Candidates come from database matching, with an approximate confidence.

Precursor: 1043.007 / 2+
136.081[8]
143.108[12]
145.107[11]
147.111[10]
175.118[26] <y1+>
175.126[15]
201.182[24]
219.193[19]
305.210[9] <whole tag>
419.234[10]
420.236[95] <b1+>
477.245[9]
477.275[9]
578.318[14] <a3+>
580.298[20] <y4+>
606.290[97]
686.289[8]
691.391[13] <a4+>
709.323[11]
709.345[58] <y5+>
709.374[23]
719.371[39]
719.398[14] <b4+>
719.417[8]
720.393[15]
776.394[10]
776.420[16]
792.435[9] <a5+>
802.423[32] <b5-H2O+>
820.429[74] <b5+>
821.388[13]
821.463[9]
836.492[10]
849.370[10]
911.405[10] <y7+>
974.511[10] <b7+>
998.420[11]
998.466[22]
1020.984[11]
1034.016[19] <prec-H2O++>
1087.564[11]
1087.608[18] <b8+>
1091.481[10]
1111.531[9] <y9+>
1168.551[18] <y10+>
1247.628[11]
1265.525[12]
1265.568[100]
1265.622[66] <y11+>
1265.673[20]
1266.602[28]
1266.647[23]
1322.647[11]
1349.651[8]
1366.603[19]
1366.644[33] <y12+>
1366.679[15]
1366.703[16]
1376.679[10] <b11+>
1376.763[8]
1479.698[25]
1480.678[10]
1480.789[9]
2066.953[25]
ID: [iTRAQ8plex]-DGEITPGISSDEYIER (confidence 0.99)
PTMs: an iTRAQ 8-plex tag on the N-terminus
Calculated mass: 2084.0216 Da
Intensity explained: 41%
Bonds covered: 10 of 15
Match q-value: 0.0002
Precursor neutral mass: 2083.999 Da
Order not fixed by the main ion series: G2-I4, S10-D11, Y13-E15

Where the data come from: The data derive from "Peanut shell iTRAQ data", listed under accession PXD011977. The biological source of the sample is Arachis hypogaea. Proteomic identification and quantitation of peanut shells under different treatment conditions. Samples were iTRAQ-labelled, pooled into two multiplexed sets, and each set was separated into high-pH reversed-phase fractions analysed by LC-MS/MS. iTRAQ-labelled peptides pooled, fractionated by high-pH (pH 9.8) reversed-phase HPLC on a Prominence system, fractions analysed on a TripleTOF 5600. Digested with trypsin. Spectrometer: TripleTOF 5600.